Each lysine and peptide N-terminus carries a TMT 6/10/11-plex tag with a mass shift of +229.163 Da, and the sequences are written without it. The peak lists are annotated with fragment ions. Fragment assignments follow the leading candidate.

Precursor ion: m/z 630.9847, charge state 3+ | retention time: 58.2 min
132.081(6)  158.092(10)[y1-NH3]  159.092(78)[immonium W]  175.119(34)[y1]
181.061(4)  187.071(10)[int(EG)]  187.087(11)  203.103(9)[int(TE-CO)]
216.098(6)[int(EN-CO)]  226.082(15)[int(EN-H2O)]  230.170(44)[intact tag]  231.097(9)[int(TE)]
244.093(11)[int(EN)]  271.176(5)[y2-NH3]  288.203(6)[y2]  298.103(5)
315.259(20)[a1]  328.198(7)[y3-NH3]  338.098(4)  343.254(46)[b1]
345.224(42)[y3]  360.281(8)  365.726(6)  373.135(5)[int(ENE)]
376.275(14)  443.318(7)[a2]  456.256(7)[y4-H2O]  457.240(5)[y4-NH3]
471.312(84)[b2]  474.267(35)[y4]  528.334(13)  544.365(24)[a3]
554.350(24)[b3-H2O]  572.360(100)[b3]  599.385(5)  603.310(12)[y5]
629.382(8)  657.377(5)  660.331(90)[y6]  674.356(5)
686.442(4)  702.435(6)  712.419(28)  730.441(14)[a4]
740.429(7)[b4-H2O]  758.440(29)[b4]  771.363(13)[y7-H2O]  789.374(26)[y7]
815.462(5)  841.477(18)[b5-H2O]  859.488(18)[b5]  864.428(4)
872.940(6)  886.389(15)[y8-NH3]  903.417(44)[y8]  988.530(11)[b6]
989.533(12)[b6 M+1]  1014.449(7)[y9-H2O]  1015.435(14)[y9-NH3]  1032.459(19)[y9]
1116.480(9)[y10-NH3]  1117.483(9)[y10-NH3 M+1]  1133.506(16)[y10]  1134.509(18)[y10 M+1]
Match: IQTWTENEGEEGLR, 0.99
Modifications: only the fixed ones; Formula: C78[13C]4H128N21[15N]O29; Precursor mass error: +0.0 ppm; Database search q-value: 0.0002; Measured neutral mass: 1889.932 Da; Residues whose order the peaks leave open: none

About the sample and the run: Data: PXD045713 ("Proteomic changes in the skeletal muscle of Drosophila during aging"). The sample originates from Drosophila melanogaster. Sample details: run type: fraction series; strain: w1118; material: thorax (skeletal muscle), male; mixed conditions: age 1 week and 8 weeks; fraction: 10. The proteins were cleaved with trypsin. How were the spectra acquired? On Orbitrap Fusion, using HCD.